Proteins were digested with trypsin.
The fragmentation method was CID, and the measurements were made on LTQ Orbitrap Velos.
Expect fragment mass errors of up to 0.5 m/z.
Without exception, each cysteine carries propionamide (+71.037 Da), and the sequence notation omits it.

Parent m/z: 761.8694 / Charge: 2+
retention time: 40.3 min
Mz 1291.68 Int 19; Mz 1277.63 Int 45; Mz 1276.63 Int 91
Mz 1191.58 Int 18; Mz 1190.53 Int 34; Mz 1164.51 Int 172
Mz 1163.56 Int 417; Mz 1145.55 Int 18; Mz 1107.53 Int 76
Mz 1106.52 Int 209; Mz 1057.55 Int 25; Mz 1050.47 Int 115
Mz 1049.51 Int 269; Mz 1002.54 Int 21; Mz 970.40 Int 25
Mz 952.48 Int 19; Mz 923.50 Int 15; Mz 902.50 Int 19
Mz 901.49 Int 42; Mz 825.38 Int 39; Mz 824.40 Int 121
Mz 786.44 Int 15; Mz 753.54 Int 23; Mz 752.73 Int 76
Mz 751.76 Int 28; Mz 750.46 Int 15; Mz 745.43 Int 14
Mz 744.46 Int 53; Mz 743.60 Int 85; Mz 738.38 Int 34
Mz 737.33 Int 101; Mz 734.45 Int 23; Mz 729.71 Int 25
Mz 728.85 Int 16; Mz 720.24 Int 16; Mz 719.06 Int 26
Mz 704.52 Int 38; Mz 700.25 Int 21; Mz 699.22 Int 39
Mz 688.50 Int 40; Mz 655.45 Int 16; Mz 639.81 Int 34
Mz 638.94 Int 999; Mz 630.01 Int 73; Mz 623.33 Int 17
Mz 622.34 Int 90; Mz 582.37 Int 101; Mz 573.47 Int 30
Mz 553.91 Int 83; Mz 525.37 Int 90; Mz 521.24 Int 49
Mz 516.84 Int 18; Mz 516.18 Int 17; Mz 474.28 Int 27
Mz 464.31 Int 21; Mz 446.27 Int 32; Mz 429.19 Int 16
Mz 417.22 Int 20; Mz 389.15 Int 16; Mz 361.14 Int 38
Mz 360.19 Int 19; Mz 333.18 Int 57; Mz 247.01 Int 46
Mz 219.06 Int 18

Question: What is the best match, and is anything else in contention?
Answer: FVIGGPQSDTGMTGR [very strong]

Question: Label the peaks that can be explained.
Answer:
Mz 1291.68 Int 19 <?>; Mz 1277.63 Int 45 <y(13) iso1>; Mz 1276.63 Int 91 <y(13)>
Mz 1191.58 Int 18 <b(12) iso1>; Mz 1190.53 Int 34 <b(12)>; Mz 1164.51 Int 172 <y(12) iso1>
Mz 1163.56 Int 417 <y(12)>; Mz 1145.55 Int 18 <y(12)-H2O>; Mz 1107.53 Int 76 <y(11) iso1>
Mz 1106.52 Int 209 <y(11)>; Mz 1057.55 Int 25 <?>; Mz 1050.47 Int 115 <y(10) iso1>
Mz 1049.51 Int 269 <y(10)>; Mz 1002.54 Int 21 <b(10)>; Mz 970.40 Int 25 <?>
Mz 952.48 Int 19 <?>; Mz 923.50 Int 15 <?>; Mz 902.50 Int 19 <b(9) iso1>
Mz 901.49 Int 42 <b(9)>; Mz 825.38 Int 39 <y(8) iso1>; Mz 824.40 Int 121 <y(8)>
Mz 786.44 Int 15 <b(8)>; Mz 753.54 Int 23 <?>; Mz 752.73 Int 76 <?>
Mz 751.76 Int 28 <?>; Mz 750.46 Int 15 <?>; Mz 745.43 Int 14 <?>
Mz 744.46 Int 53 <?>; Mz 743.60 Int 85 <?>; Mz 738.38 Int 34 <y(7) iso1>
Mz 737.33 Int 101 <y(7)>; Mz 734.45 Int 23 <?>; Mz 729.71 Int 25 <?>
Mz 728.85 Int 16 <?>; Mz 720.24 Int 16 <?>; Mz 719.06 Int 26 <?>
Mz 704.52 Int 38 <?>; Mz 700.25 Int 21 <?>; Mz 699.22 Int 39 <?>
Mz 688.50 Int 40 <y(14) 2+>; Mz 655.45 Int 16 <?>; Mz 639.81 Int 34 <?>
Mz 638.94 Int 999 <y(13) 2+>; Mz 630.01 Int 73 <?>; Mz 623.33 Int 17 <y(6) iso1>
Mz 622.34 Int 90 <y(6)>; Mz 582.37 Int 101 <y(12) 2+>; Mz 573.47 Int 30 <?>
Mz 553.91 Int 83 <y(11) 2+>; Mz 525.37 Int 90 <y(10) 2+>; Mz 521.24 Int 49 <y(5)>
Mz 516.84 Int 18 <?>; Mz 516.18 Int 17 <?>; Mz 474.28 Int 27 <b(5)>
Mz 464.31 Int 21 <y(4)>; Mz 446.27 Int 32 <?>; Mz 429.19 Int 16 <?>
Mz 417.22 Int 20 <b(4)>; Mz 389.15 Int 16 <?>; Mz 361.14 Int 38 <?>
Mz 360.19 Int 19 <?>; Mz 333.18 Int 57 <y(3)>; Mz 247.01 Int 46 <?>
Mz 219.06 Int 18 <?>

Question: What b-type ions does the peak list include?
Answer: b4, b5, b8, b9, b10 and b12.

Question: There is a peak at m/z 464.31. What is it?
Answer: m/z: 464.31 | Ion: y(4) | Description: the last 4 residues (MTGR), charge 1+